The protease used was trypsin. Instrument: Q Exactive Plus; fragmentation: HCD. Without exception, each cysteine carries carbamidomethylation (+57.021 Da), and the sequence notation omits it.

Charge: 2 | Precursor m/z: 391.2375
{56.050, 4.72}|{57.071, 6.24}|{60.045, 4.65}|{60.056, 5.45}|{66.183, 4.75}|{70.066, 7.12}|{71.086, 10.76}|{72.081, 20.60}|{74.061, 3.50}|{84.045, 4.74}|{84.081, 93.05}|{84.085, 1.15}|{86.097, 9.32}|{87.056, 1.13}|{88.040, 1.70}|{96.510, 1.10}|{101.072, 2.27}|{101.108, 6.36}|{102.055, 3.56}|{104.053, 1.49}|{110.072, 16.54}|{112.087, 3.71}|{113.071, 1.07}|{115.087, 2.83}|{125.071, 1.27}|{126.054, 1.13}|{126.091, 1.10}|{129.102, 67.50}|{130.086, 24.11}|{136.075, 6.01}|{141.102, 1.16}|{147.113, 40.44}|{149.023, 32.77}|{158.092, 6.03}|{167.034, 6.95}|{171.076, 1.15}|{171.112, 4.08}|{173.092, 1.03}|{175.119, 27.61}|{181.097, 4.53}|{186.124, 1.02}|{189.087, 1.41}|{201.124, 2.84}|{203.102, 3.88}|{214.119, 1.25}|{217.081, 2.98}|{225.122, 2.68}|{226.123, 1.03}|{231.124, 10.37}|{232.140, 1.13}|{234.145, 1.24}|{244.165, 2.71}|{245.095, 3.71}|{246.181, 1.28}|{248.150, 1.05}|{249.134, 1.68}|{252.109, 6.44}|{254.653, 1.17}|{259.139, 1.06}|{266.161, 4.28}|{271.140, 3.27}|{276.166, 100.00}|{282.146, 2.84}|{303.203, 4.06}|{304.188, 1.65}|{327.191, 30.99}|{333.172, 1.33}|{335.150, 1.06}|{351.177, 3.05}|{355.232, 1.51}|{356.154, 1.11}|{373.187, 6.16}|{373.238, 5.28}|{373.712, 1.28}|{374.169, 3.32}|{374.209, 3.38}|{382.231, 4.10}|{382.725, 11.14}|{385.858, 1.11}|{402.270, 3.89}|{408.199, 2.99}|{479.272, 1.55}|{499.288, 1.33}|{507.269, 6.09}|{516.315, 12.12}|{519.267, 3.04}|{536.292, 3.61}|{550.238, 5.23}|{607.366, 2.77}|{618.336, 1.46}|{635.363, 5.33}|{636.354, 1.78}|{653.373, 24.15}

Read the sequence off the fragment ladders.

The precursor's neutral mass is 780.460 Da, given m/z 391.2375 and charge 2+.

y series, read from the C-terminus, beginning at water plus a proton (19.018):
y1 147.113: +128.095 = K
y2 246.181: +99.068 = V
y3 303.203: +57.022 = G
y4 402.270: +99.067 = V
y5 516.315: +114.045 = N
y6 653.373: +137.058 = H
From the last y ion to the whole peptide (MH+): 128.09 = K

b series (read from the N-terminus; start 1.007, a proton):
b2 266.161: +265.154 = tentatively H + K, order unknown
b4 479.272: +213.111 = tentatively G + R, or N + V, order unknown
b5 536.292: +57.020 = G
b6 635.363: +99.071 = V
Delta mass, final b ion to full peptide (MH+ minus water): 128.09 = K

Calculated mass 780.461 Da; matched peptide KHNVGVK.

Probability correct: 99%
Labelled peaks: 72.081 Imm-V, 84.081 Imm-K-NH3, 87.056 Imm-N, 101.108 a1, 110.072 Imm-H, 129.102 y1-H2O, 130.086 y1-NH3, 147.113 y1, 246.181 y2, 248.150 b2-H2O, 249.134 b2-NH3, 266.161 b2, 271.140 NVG internal, 303.203 y3, 327.191 y6^2+, 351.177 HNV internal, 382.231 precursor-H2O^2+, 382.725 precursor-NH3^2+, 402.270 y4, 408.199 HNVG internal, 479.272 b4, 499.288 y5-NH3, 516.315 y5, 519.267 b5-NH3, 536.292 b5, 607.366 a6, 618.336 b6-NH3, 635.363 b6, 653.373 y6